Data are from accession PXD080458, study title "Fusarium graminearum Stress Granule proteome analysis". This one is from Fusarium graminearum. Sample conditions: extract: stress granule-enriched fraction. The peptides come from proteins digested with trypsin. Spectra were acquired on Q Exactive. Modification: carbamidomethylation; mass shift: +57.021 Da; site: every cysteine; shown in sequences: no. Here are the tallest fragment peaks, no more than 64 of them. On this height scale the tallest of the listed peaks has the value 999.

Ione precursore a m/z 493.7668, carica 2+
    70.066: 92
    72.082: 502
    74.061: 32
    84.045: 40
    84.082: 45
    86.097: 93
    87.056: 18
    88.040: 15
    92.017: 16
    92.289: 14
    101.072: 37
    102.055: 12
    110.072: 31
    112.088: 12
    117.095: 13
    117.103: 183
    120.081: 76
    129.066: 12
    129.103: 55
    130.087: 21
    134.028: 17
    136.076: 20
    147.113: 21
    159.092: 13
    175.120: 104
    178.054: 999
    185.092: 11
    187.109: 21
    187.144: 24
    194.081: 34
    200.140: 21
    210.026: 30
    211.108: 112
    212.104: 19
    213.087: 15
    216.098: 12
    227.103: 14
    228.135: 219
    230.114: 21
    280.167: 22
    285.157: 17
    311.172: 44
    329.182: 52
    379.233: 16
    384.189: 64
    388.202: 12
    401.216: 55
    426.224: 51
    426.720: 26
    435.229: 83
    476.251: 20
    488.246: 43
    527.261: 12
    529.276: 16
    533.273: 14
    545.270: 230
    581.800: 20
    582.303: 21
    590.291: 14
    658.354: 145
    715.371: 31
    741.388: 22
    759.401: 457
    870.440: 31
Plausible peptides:
#1 VQTLGSPER (0.99)
Modified residues: none
Chemical formula: C41H71N13O15
Calculated monoisotopic mass: 985.5193 Da
Precursor error: -0.2 ppm
Explained intensity: 57%
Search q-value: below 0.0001
Fragment annotation: [(70.066, "immonium P"), (72.082, "immonium V"), (74.061, "immonium T"), (84.045, "immonium E-18"), (86.097, "immonium L/I"), (101.072, "immonium Q"), (102.055, "immonium E"), (112.088, "immonium R-17"), (175.120, "y1"), (185.092, "internal-SP"), (200.140, "a2"), (211.108, "b2-17"), (212.104, "internal-QT-18"), (227.103, "internal-PE"), (228.135, "b2"), (230.114, "internal-QT"), (311.172, "b3-18"), (329.182, "b3"), (384.189, "y3-17"), (401.216, "y3"), (435.229, "y8-18(2+)"), (488.246, "y4"), (527.261, "y5-18"), (545.270, "y5"), (658.354, "y6"), (741.388, "y7-18"), (759.401, "y7"), (870.440, "y8-17")]